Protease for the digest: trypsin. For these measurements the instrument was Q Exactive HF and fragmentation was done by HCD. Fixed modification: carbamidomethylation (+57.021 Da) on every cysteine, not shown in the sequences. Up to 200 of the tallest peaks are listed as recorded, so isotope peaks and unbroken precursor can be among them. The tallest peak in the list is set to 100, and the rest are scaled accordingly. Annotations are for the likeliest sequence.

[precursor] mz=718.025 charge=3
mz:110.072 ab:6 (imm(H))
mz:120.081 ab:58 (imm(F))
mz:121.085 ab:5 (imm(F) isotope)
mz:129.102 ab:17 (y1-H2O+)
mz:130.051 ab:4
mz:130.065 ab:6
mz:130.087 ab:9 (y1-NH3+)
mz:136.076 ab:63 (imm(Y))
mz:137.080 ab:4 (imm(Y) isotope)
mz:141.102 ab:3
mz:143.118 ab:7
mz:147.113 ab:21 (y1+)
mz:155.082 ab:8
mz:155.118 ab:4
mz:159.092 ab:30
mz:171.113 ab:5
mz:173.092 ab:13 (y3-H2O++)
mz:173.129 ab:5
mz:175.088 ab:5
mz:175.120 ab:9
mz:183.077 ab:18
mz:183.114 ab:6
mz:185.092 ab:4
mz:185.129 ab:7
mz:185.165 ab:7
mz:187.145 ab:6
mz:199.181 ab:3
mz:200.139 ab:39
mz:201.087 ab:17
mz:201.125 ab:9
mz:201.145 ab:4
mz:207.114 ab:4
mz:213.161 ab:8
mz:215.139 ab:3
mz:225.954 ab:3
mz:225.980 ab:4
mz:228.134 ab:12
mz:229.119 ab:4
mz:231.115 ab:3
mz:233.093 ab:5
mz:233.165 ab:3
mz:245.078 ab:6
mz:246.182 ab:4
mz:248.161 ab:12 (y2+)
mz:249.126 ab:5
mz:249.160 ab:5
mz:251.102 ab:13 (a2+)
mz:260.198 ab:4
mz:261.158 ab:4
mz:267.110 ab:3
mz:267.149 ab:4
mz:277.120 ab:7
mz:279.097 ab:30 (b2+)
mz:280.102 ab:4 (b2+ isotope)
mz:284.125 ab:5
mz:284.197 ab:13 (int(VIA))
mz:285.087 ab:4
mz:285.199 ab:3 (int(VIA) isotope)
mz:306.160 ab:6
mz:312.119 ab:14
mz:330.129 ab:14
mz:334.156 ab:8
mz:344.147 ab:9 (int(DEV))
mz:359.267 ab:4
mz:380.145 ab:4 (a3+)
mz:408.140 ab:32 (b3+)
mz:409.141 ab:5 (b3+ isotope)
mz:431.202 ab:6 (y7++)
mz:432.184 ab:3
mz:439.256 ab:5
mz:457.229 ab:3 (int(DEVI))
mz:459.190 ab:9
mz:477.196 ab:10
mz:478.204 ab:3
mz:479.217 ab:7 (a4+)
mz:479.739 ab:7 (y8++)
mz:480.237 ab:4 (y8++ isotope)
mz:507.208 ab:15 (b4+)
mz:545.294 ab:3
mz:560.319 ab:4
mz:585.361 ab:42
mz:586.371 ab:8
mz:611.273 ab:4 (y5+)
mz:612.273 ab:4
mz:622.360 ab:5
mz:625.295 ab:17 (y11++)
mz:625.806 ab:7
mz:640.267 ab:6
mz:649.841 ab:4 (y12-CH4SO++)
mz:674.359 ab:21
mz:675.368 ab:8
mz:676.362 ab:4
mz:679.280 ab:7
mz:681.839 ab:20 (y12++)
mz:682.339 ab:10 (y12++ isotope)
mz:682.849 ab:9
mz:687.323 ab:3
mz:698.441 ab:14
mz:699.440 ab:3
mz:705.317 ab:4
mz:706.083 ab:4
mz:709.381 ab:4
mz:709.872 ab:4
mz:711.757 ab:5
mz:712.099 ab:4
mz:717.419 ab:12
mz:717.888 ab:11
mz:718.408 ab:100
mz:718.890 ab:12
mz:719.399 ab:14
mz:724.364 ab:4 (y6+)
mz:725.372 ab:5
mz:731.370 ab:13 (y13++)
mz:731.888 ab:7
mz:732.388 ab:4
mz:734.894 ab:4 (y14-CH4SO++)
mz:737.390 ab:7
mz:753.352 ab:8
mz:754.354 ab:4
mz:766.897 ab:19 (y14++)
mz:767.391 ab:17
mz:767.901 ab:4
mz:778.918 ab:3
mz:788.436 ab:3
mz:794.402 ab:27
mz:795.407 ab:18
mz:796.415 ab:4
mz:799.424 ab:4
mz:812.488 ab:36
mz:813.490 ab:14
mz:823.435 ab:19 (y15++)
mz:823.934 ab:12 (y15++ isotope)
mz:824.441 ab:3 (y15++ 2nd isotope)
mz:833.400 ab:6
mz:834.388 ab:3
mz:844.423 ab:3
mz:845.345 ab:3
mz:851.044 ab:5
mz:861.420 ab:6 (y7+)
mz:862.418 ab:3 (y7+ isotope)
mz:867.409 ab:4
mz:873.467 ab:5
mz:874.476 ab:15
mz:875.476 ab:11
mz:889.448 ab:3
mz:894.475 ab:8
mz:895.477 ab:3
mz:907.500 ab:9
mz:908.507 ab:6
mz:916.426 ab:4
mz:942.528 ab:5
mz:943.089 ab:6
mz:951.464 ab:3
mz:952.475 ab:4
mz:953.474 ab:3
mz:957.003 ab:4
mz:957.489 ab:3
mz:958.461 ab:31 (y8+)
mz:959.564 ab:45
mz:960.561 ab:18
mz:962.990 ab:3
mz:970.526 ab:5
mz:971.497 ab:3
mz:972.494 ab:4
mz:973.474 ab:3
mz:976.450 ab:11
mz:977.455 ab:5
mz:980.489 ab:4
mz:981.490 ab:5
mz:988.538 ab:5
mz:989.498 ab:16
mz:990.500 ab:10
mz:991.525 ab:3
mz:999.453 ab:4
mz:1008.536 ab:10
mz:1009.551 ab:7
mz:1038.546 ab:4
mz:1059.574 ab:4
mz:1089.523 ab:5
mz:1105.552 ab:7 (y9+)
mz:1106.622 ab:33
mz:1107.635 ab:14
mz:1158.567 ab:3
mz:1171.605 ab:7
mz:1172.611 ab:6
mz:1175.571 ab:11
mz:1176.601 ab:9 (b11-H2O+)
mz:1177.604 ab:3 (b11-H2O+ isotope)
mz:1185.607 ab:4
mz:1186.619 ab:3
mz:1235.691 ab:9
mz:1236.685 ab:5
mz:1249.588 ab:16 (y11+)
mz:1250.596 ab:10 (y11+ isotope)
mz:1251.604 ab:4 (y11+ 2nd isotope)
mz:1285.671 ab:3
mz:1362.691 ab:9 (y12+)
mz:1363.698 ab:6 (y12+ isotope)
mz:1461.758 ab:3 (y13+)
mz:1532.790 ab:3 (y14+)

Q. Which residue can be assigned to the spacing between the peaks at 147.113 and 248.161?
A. The spacing comes out at 101.048. That corresponds to threonine (T), residue mass 101.048.

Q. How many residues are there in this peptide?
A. It contains 19 residues.

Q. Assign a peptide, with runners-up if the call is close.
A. YDEVIAVLGSFPHLTM(ox)DTK
Confidence: 99%
Probably mixed in: EAEFFNLPELVK (2+), giving b2+ 201.087, y2+ 246.182, b3+ 330.129, y3+ 359.267, b4+ 477.196, y5+ 585.361, y6+ 698.441, y7+ 812.488, y9+ 1106.622